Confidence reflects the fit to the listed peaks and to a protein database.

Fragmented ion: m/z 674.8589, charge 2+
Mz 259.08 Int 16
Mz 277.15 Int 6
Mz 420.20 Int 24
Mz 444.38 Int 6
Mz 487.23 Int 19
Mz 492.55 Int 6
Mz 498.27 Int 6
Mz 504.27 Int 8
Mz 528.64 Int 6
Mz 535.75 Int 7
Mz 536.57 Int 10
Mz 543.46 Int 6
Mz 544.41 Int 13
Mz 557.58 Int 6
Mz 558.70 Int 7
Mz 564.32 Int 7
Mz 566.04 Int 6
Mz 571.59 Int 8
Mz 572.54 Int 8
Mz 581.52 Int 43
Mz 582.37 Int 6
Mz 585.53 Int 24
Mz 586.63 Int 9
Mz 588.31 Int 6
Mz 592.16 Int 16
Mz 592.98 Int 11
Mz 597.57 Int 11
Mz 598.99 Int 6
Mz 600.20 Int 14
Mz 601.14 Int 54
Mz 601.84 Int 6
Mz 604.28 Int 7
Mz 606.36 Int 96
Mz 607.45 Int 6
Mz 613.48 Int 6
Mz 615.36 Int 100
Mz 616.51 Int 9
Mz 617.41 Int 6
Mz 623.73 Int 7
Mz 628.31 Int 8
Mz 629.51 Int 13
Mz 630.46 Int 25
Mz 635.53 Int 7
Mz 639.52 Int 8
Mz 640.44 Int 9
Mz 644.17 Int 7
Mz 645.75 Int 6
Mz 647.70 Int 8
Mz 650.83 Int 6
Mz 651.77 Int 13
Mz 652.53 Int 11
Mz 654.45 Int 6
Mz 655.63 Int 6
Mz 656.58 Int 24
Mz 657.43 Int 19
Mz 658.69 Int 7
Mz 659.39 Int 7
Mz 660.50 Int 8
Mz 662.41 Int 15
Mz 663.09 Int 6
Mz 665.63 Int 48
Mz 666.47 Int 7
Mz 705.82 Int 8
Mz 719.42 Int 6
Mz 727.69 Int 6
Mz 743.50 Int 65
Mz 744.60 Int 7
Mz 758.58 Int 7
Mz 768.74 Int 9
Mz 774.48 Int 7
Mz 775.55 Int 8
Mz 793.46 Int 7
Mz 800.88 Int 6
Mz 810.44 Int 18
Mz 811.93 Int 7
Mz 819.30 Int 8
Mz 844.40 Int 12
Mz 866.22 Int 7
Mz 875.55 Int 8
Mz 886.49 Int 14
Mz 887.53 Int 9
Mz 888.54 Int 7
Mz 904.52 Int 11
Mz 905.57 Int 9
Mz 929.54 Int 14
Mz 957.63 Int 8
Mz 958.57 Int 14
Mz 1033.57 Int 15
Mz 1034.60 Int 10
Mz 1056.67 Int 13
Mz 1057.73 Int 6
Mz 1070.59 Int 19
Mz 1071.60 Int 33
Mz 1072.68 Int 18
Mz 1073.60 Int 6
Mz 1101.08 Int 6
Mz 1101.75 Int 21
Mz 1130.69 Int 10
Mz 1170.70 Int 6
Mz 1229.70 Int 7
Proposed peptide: KFGSPLITNDGVT (confident)
Chemical formula: C60H97N15O20; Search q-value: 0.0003; Taxon: Bacillus subtilis; Observed mass: 1347.703 Da; Specificity: one end was not made by the enzyme; Residues the ladder does not order: K1-S4, P5-L6, D10-G11
Assignments: 420.20 is b4; 487.23 is y5-H2O; 588.31 is y6-H2O; 606.36 is y6; 607.45 is y6 13C; 615.36 is b12(2+); 630.46 is b6; 665.63 is precursor-H2O(2+); 719.42 is y7; 743.50 is b7; 744.60 is b7 13C; 844.40 is b8; 929.54 is y9; 958.57 is b9; 1130.69 is b11; 1229.70 is b12

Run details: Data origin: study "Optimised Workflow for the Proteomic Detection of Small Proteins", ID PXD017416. The sample was obtained from Bacillus subtilis subsp. subtilis str. 168. Recorded for this sample: strain: 168 trp+; material: cells (intracellular proteins); extract: Arg-C digest; method: LTQ Orbitrap Elite, CID. For these spectra the fragmentation method was CID. Expect fragment mass errors of up to 0.5 m/z.